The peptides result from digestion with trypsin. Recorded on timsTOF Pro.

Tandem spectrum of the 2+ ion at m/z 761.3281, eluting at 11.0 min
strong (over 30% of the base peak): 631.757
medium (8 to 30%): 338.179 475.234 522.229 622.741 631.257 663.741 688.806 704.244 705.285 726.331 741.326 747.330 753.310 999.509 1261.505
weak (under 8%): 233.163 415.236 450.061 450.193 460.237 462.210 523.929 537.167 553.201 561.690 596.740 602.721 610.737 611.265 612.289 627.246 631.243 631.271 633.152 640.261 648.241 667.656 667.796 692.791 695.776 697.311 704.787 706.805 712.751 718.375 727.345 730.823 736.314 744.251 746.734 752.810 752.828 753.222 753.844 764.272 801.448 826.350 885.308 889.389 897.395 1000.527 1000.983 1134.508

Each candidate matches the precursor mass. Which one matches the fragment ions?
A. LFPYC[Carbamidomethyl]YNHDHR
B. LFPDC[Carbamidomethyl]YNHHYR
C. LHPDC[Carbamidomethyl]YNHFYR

B fits best. Matched b and y ion counts: 3 for A, 8 for B and 2 for C.

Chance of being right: 0.99
Ions assigned: y2 338.179 | y3 475.234 | y4 612.289 | y5 726.331 | y6 889.389 | y9 1261.505 | y9^2 631.257 | y10^2 704.787 | y9-17^2 622.741 | y10-18^2 695.776 | a2 233.163 | p-17^2 752.828